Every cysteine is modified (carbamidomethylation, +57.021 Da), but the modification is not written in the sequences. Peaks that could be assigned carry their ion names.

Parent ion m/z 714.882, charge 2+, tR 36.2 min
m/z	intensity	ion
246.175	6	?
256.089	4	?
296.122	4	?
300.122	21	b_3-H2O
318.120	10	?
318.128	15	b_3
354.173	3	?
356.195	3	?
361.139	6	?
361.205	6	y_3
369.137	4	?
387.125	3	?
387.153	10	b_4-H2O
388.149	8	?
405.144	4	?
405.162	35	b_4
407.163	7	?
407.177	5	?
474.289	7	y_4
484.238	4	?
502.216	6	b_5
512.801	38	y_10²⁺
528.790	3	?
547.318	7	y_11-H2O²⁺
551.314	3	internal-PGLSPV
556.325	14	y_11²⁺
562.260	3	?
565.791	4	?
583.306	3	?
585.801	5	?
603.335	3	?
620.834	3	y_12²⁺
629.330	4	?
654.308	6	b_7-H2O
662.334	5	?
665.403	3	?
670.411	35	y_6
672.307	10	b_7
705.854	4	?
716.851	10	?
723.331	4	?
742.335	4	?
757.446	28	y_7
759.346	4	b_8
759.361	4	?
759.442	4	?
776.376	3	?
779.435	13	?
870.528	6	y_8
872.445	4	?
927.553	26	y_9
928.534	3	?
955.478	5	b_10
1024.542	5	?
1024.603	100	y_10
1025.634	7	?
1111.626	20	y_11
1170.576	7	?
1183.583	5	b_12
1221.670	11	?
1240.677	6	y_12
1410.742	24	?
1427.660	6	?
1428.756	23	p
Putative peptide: STESPGLSPVLDVK
Estimated confidence: high, 99%
Lower-ranked matches: nothing close
Modified residues: none
Formula: C62H105N15O23
Theoretical neutral mass: 1427.7508 Da
Explained intensity: 67%
Bonds covered: 10 of 13
Measured neutral mass: 1427.749 Da

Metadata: Derived from Caulobacter vibrioides NA1000. Experimental condition: strain: NA1000; medium: PYE. Proteolysis was carried out with trypsin. MS instrument: timsTOF Pro.